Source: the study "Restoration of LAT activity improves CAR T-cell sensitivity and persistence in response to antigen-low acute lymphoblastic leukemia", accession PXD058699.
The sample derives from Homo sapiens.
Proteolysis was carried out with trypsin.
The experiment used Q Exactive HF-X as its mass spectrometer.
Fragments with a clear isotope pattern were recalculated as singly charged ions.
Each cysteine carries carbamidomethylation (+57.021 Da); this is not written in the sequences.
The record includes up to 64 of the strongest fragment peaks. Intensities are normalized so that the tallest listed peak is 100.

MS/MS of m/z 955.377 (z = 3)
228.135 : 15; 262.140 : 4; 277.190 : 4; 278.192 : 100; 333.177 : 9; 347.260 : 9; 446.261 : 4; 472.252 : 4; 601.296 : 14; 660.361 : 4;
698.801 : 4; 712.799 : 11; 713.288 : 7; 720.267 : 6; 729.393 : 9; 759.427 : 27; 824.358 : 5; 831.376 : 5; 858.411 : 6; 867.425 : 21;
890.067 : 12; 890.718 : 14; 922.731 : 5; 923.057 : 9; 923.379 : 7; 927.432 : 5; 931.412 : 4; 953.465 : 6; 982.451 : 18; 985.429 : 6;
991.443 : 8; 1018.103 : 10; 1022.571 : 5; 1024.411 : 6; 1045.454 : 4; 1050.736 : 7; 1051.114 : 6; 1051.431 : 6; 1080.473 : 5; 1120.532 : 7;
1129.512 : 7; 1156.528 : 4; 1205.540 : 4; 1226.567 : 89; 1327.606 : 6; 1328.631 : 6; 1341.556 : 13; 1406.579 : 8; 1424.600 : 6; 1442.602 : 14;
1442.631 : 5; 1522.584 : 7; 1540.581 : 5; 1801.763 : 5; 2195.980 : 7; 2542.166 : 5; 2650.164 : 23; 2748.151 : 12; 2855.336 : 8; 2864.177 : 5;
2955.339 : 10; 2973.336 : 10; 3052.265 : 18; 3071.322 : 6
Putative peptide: RDSLEKES(+79.97)S(+79.97)DDDTPFDGSNYLADK
Assignment confidence: high, 98%
Runners-up: nothing close
Modifications: phosphorylation on S8 and phosphorylation on S9 | Theoretical neutral mass: 2863.1110 Da | Intensity explained: 29% | Organism: Homo sapiens | Observed mass: 2863.109 Da | Residues whose order the peaks leave open: R1-L4, E7-D11, G17-Y20, D23-K24
What each peak is: y2 +DK = 262.140; y3 +A = 333.177; y4 +L = 446.261; y8 = 867.425; y9 +D = 982.451; y10 +F = 1129.512; y11 +P = 1226.567; y12 +T = 1327.606; y13 +D = 1442.631; b4 = 472.252; b5 +E = 601.296; b6 +K = 729.393; b12-H3PO4(2+) = 720.267; b13-H3PO4 = 1540.581; p-H3PO4(3+) = 922.731